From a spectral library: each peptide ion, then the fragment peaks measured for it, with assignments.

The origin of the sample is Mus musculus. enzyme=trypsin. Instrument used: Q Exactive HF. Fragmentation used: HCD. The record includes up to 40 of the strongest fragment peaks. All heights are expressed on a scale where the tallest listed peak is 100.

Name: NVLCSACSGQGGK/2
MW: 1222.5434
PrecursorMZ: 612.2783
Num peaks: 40
110.072 22
120.081 7
129.102 21 y1-18
130.086 12 y1-17
136.076 5
141.102 9
147.113 20 y1
169.097 12
186.124 100 a2
214.119 54 b2
217.101 6 internal LC
233.164 7
246.124 8
260.197 8
261.156 10 y3
274.118 7
311.118 5
327.203 13 b3
446.237 7 y5
493.220 4
525.717 6
533.270 10 y6
602.805 8
622.264 4
636.278 15 y7
693.295 7
707.314 10 y8
748.349 6
774.426 7
788.418 8
794.348 26 y9
822.342 6
830.963 5
844.960 6
861.471 4
897.355 52 y10
913.379 5
951.385 17
963.426 20
1010.440 67 y11
Match confidence: 99%

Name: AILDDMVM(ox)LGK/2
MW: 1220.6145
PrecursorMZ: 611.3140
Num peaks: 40
110.072 16
120.081 30
129.103 17 y1-18
130.087 9 y1-17
136.076 17
147.113 15 y1
155.081 7
157.134 43 a2
185.129 25 b2
201.123 5
234.145 13
235.108 85
263.103 100
285.156 6
347.230 9
356.191 5
376.187 27
399.239 5
418.267 8
427.231 17
464.255 6 y4
489.304 8
498.266 11
540.318 8
560.342 13
567.990 6
686.430 5
716.438 6
717.435 10
773.453 34
774.456 57
783.936 13
809.383 6
844.490 28
845.492 59
860.417 7 y8-64
924.417 12 y8
958.579 16
973.509 7 y9-64
1037.505 12 y9
Match confidence: 95%